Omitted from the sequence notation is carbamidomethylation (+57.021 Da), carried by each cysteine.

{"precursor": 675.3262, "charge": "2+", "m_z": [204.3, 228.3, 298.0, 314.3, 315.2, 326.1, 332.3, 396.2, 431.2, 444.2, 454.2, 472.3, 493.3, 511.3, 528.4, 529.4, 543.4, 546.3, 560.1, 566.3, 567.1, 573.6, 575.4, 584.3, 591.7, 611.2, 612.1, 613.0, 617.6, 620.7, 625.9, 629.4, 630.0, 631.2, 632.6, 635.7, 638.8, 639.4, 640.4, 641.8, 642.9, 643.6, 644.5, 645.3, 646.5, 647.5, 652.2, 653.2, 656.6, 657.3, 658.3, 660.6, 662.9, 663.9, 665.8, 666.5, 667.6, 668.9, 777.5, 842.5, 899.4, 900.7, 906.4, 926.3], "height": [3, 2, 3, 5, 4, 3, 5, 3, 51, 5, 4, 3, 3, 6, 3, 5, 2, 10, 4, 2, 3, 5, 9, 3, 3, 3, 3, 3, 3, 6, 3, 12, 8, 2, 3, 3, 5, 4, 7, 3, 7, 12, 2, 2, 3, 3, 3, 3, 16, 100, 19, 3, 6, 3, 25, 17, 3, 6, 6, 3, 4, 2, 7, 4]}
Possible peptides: none found
Measured neutral mass: 1348.638 Da

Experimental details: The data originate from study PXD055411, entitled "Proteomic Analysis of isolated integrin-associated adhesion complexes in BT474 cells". Source species: Homo sapiens. Conditions of this sample: strain: BT474; material: isolated integrin-associated adhesion complexes. Spectra were acquired on LTQ FT. Fragments were measured at unit resolution, so match them within 0.5 m/z.